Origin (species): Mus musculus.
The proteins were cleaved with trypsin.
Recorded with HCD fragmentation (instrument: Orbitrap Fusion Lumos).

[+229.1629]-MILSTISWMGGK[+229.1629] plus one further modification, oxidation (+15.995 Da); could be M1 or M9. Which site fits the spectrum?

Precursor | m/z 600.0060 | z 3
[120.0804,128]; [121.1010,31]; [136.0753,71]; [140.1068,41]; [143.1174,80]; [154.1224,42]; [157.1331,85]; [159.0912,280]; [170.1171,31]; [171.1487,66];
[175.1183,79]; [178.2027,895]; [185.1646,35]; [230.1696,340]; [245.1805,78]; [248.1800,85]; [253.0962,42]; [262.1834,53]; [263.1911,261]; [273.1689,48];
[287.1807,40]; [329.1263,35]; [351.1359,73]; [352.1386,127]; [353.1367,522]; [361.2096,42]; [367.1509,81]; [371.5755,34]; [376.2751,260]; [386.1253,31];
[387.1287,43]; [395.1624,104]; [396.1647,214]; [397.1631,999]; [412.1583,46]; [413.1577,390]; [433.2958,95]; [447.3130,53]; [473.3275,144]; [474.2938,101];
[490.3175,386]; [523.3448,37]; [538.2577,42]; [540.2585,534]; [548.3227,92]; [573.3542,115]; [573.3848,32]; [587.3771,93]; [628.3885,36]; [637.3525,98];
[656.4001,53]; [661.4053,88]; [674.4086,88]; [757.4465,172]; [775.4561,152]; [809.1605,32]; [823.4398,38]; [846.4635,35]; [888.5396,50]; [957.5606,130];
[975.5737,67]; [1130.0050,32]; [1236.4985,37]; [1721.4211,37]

What is seen for b2 at 474.2938, y4 at 637.3525 and b5 at 775.4561 fits M9 and does not fit M1. The site of modification is M9; the peptide is [+229.1629]-MILSTISWM[+15.9949]GGK[+229.1629].

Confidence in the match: very high
Ion assignments: Imm-W (159.0912), tag ion (230.1696), b1 (361.2096), y1 (376.2751), y2 (433.2958), b2 (474.2938), y3 (490.3175), y4-CH4SO (573.3542), b3 (587.3771), y4 (637.3525), b4-H2O (656.4001), b4 (674.4086), b5-H2O (757.4465), b5 (775.4561), y6-CH4SO (846.4635), b6 (888.5396), b7-H2O (957.5606), b7 (975.5737)